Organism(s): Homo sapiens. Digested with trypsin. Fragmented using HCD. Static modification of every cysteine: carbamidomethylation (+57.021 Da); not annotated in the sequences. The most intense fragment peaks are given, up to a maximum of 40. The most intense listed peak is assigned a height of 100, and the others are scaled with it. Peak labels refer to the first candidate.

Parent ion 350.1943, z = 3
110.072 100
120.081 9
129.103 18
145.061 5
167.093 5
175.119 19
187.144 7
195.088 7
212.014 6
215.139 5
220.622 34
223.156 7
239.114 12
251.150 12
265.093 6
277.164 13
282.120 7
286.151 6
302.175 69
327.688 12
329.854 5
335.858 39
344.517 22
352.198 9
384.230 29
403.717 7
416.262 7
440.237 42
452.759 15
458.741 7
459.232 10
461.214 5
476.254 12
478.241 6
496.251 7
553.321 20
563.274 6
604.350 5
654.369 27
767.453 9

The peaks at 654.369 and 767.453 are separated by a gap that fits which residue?
gap=113.084; residue=leucine or isoleucine (L/I); residue mass=113.084

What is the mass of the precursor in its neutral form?
The neutral mass is 1047.561 Da, from (m/z − 1.00728) × 3.

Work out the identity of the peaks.
110.072 -> H immonium; 145.061 -> b1; 175.119 -> y1; 187.144 -> int. LT-CO; 215.139 -> int. LT; 220.622 -> y3^2; 223.156 -> int. HL-CO; 251.150 -> int. HL; 277.164 -> y4^2; 282.120 -> b2; 286.151 -> y2-NH3; 302.175 -> y7^3; 327.688 -> y5^2; 344.517 -> precursor-NH3^3; 352.198 -> int. HLT; 384.230 -> y6^2; 440.237 -> y3; 452.759 -> y7^2; 478.241 -> b4-H2O; 496.251 -> b4; 553.321 -> y4; 654.369 -> y5; 767.453 -> y6

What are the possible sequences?
(+43.01)-THLTLHQR
Confidence: 99%